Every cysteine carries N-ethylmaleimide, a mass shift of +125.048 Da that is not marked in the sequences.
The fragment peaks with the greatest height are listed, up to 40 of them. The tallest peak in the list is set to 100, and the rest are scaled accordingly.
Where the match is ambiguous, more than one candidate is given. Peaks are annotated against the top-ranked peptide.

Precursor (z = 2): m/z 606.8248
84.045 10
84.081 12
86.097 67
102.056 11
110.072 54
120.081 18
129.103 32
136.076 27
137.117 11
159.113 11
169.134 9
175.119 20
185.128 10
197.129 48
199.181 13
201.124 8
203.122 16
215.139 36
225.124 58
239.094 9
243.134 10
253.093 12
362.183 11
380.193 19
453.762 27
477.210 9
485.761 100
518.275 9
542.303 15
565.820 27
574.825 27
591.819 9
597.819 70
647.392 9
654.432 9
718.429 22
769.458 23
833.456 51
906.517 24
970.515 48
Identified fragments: 175.119 -> y1 +R, 647.392 -> y5, 718.429 -> y6 +A, 833.456 -> y7 +D, 970.515 -> y8 +H, 485.761 -> y8^2, 542.303 -> y9^2 +L, 243.134 -> b2 +(+42.01)-SL, 380.193 -> b3 +H, 654.432 -> y6-64, 769.458 -> y7-64, 906.517 -> y8-64, 453.762 -> y8-64^2, 225.124 -> b2-18, 362.183 -> b3-18, 477.210 -> b4-18, 102.056 -> a1, 215.139 -> a2, 574.825 -> parent-64^2, 597.819 -> parent-18^2, 185.128 -> int(AI), 253.093 -> int(HD), 86.097 -> imm. L/I, 110.072 -> imm. H
Potential peptides: {"(+42.01)-SLHDAIM(+15.99)IVR": "90%"}
Molecular formula: C52H89N15O16S; Calculated monoisotopic mass: 1211.6332 Da; Intensity explained: 73%; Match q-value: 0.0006; Protein: T-complex protein 1 subunit eta (CCT7, Q9VHL2); Taxon: Drosophila melanogaster; Precursor neutral mass: 1211.635 Da

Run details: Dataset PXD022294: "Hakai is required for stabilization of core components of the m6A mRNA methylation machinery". The specimen is from Drosophila melanogaster. The sample: strain: S2R+; material: cells; silac mix: Hakai knockdown (heavy) vs lacZ control knockdown (light), forward. The digesting enzyme was trypsin. The instrument in this experiment was Q Exactive Plus; ions were fragmented by HCD.